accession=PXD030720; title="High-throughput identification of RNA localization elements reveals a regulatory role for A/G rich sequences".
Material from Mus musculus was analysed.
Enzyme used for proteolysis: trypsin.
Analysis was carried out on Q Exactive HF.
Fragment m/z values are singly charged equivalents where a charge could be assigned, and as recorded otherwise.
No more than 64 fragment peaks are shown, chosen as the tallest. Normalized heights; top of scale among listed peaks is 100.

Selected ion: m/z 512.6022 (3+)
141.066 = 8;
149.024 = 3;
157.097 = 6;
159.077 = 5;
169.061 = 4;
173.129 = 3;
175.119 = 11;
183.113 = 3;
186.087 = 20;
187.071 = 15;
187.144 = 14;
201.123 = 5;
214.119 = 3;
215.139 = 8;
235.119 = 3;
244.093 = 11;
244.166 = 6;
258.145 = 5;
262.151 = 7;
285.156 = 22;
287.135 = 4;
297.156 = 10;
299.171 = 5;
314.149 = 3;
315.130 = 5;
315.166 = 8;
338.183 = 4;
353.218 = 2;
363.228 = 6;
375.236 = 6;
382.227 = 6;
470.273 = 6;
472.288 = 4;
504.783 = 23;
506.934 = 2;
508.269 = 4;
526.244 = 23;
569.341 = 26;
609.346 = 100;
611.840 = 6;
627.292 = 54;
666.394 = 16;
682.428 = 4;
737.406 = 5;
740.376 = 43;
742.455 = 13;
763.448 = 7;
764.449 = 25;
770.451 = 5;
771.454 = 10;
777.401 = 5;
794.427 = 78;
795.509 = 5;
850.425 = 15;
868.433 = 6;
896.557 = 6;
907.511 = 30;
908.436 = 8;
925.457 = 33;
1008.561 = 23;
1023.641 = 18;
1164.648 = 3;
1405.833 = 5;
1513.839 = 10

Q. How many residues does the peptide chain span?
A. The peptide has 16 residues.

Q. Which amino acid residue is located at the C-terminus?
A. Arginine, R.

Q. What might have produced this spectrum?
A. AGGEGGVTLGQPHLSR
Chance of being right: 0.99

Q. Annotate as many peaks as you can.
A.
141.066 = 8 ?;
149.024 = 3 ?;
157.097 = 6 ?;
159.077 = 5 ?;
169.061 = 4 ?;
173.129 = 3 ?;
175.119 = 11 y1;
183.113 = 3 ?;
186.087 = 20 b3;
187.071 = 15 ?;
187.144 = 14 ?;
201.123 = 5 ?;
214.119 = 3 int(GGV);
215.139 = 8 ?;
235.119 = 3 ?;
244.093 = 11 int(GGE);
244.166 = 6 ?;
258.145 = 5 int(GVT);
262.151 = 7 y2;
285.156 = 22 ?;
287.135 = 4 a4;
297.156 = 10 ?;
299.171 = 5 int(LGQ);
314.149 = 3 ?;
315.130 = 5 b4;
315.166 = 8 int(GGVT);
338.183 = 4 int(HLS);
353.218 = 2 ?;
363.228 = 6 ?;
375.236 = 6 y3;
382.227 = 6 ?;
470.273 = 6 ?;
472.288 = 4 ?;
504.783 = 23 y9^2;
506.934 = 2 ?;
508.269 = 4 ?;
526.244 = 23 ?;
569.341 = 26 ?;
609.346 = 100 y5;
611.840 = 6 ?;
627.292 = 54 ?;
666.394 = 16 ?;
682.428 = 4 ?;
737.406 = 5 y6;
740.376 = 43 ?;
742.455 = 13 ?;
763.448 = 7 ?;
764.449 = 25 ?;
770.451 = 5 ?;
771.454 = 10 ?;
777.401 = 5 y7-NH3;
794.427 = 78 y7;
795.509 = 5 ?;
850.425 = 15 ?;
868.433 = 6 ?;
896.557 = 6 ?;
907.511 = 30 y8;
908.436 = 8 ?;
925.457 = 33 ?;
1008.561 = 23 y9;
1023.641 = 18 ?;
1164.648 = 3 y11;
1405.833 = 5 ?;
1513.839 = 10 ?

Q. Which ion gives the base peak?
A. m/z 609.346 is labelled y5, which refers to the last 5 residues (PHLSR), charge 1+.

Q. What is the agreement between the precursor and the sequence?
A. By calculation the m/z is 512.6023, which means an error of -0.3 ppm.